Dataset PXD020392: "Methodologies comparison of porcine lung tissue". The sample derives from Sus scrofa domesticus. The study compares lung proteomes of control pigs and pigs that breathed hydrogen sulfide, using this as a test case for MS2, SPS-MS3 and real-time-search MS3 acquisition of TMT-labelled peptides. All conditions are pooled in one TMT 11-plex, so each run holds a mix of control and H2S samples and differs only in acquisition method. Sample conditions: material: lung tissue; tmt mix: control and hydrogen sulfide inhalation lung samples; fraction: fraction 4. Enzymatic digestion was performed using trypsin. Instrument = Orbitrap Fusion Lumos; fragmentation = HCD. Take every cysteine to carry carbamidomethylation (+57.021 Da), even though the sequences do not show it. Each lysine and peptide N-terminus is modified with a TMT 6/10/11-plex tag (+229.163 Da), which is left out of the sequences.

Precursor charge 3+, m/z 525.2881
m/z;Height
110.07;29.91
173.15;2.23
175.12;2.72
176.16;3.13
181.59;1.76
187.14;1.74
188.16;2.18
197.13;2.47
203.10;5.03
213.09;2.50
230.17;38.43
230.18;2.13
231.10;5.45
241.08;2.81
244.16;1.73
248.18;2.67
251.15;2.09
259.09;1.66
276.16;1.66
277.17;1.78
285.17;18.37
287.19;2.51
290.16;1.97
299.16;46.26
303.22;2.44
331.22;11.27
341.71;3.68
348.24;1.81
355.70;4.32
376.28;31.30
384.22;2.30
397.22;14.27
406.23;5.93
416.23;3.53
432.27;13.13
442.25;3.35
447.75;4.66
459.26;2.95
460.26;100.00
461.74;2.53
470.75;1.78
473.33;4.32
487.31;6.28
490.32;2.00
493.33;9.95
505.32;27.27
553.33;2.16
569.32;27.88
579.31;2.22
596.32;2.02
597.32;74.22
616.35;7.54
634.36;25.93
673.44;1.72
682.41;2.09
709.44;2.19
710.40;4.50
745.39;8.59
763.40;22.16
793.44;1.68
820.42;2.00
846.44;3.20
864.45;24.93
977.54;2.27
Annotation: 376.28: y1, 505.32: y2, 634.36: y3, 763.40: y4, 864.45: y5, 977.54: y6, 331.22: b1, 460.26: b2, 597.32: b3, 299.16: b3^2, 710.40: b4, 355.70: b4^2, 406.23: b5^2, 470.75: b6^2, 487.31: y2-18, 244.16: y2-18^2, 616.35: y3-18, 745.39: y4-18, 846.44: y5-18, 442.25: b2-18, 579.31: b3-18, 290.16: b3-18^2, 793.44: b5-18, 397.22: b5-18^2, 461.74: b6-18^2, 303.22: a1, 432.27: a2, 569.32: a3, 682.41: a4, 203.10: int TE-28, 213.09: int TE-18, 231.10: int TE, 241.08: int EE-18, 251.15: int HL, 259.09: int EE, 110.07: immonium H, 230.17: whole tag
Likeliest peptide: TEHLTEEEK
Confidence: high
Formula: C62[13C]8H114N14[15N]2O24; Precursor mass error: +1.5 ppm; Explained intensity: 86%